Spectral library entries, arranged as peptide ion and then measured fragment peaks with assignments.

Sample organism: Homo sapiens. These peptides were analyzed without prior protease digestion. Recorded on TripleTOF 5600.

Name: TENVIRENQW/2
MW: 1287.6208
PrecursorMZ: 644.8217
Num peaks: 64
84.045 13 immonium E-18
140.069 12
186.124 36
188.073 55
203.103 100 a(2)
205.096 15 y(1)
205.102 14
226.081 13 int EN-18
231.098 81 b(2)
244.093 11 int EN
335.116 10
345.137 35 b(3)
345.145 42
416.198 12
416.214 29 a(4)
427.208 13
444.213 12 b(4)
629.277 13
629.292 15
629.389 13
631.249 13
696.371 11 b(6)-17
713.379 12
713.397 10 b(6)
715.318 17 y(5)-17
715.329 12
726.384 15
726.397 11
732.326 10
732.335 19 y(5)
732.353 32
826.457 11
828.408 29 y(6)-17
828.425 13
842.432 18 b(7)
845.420 47 y(6)
845.440 50
845.465 13
854.452 12
927.475 13 y(7)-17
944.490 15 y(7)
944.504 19
956.470 22
956.485 27 b(8)
1039.491 15
1041.522 31 y(8)-17
1041.547 16
1055.582 10
1056.551 12
1056.566 16
1058.512 50
1058.526 35
1058.547 89 y(8)
1058.568 29
1058.580 15
1067.516 14 b(9)-17
1084.522 28
1084.540 39 b(9)
1084.555 25
1225.686 17
1271.582 11
1271.611 19
1288.570 11
1288.636 18
Posterior probability: 0.99

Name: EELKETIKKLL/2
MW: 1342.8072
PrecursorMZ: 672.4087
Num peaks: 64
84.046 2
84.084 11
86.100 6
102.057 1
129.104 23
195.077 2
197.166 2
213.088 4
231.098 8 a(2)
240.135 1
241.084 4 b(2)-18
242.188 7
245.185 4 y(2)
257.196 5
258.146 1
259.092 10 b(2)
326.170 3
333.156 1
370.282 3
371.229 1 int ELK
372.171 2 b(3)
373.279 6 y(3)
454.264 1
472.276 3 a(4)
500.268 2 b(4)
501.372 3 y(4)
567.339 1
582.357 1
584.407 2
600.367 4
611.301 4 b(5)-18
629.302 2 b(5)
654.904 1
695.435 3
712.352 3 b(6)-18
713.447 4
715.507 2 y(6)
728.458 2
730.349 3 b(6)
823.535 3
825.425 3 b(7)-18
841.553 6
843.429 3 b(7)
844.541 3 y(7)
844.562 1
936.620 2
954.623 4 y(8)-18
972.626 5 y(8)
1063.656 3
1066.635 1
1081.607 1
1081.617 9 b(9)-18
1085.713 10 y(9)
1099.616 12
1099.647 1 b(9)
1166.715 2
1176.691 5
1184.726 3
1194.699 17 b(10)-18
1212.716 25 b(10)
1230.706 2
1307.778 2
1325.800 25
1343.804 100 precursor
Posterior probability: 0.99

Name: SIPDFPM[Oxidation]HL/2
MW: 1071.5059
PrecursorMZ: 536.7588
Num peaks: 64
70.067 10 immonium P
87.059 5
110.074 10 immonium H
120.083 5 immonium F
129.103 18
167.160 10
171.189 12
173.130 59 a(2)
201.129 5
213.089 24
221.096 6
269.158 8 y(2)
317.158 9
357.159 6
360.154 8 int PDF
360.166 8
362.190 7
365.289 6
369.173 9
371.655 7
382.163 6
385.243 9
390.172 5
400.173 5
421.277 6
449.243 10
449.251 13 y(4)-64
449.266 13
451.296 6
456.244 5
489.194 8
501.277 6
502.235 8
513.234 10
513.251 16 y(4)
513.263 6
547.275 5
596.301 8
596.317 5 y(5)-64
624.361 6
657.333 9 b(6)
660.304 11
660.318 6 y(5)
672.364 6
681.395 6
711.353 6
741.306 6 int PDFPM[Oxidation]H
773.339 6
773.351 13
773.371 6
775.302 9
775.345 5 y(6)
808.388 12
808.406 13
815.460 9
854.399 7 y(7)-18
872.379 17
872.384 64
872.396 100 y(7)
887.433 5
887.454 5
1019.505 8
1926.030 6
2118.308 6
Posterior probability: 0.99